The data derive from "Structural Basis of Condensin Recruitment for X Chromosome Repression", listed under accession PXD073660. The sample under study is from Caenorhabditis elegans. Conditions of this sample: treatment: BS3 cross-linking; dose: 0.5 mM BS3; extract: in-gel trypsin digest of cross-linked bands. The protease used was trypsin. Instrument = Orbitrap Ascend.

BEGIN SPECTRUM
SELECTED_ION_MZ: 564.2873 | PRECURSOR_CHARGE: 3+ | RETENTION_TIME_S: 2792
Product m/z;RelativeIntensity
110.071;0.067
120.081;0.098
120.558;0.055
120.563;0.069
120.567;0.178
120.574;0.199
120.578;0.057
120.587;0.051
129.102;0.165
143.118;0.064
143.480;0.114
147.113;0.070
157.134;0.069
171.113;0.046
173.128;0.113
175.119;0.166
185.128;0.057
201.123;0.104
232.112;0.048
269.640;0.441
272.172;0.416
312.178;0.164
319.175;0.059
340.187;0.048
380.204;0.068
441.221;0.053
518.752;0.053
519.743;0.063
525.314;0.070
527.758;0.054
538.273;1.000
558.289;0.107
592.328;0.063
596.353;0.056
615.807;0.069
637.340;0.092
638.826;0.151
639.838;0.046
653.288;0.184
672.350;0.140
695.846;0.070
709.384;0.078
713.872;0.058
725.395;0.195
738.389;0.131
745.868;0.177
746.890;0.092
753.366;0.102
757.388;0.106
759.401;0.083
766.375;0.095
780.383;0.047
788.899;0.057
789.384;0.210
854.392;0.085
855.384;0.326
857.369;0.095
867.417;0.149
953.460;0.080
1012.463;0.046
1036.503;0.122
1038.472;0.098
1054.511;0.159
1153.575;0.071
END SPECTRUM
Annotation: y1 +R (175.12), y2 +H (312.18), y3 +E (441.22), y4 +P (538.27), y4++ (269.64), y5 +V (637.34), y5++ (319.18), y6 +T (738.39), y10++ (615.81), y11++ +I (672.35), y12++ +M(+15.99) (745.87), y13++ +S (789.38), b2 +LS (201.12), b7 (854.39), b8 +V (953.46), b9 +T (1054.51), b10 +V (1153.58), y12-CH4SO++ (713.87), y13-CH4SO++ (757.39), y13-H2O++ (780.38), b9-H2O (1036.50), a2 (173.13), imm(H) (110.07)
Peptide candidates:
1. LSM(+15.99)IIEEVTVPEHR + a sodium ion in place of a proton (+21.982 Da) (site open) | 90%
Source protein: Condensin complex subunit capg-1 (capg-1, G5EFJ4); Organism: Caenorhabditis elegans; Measured neutral mass: 1689.840 Da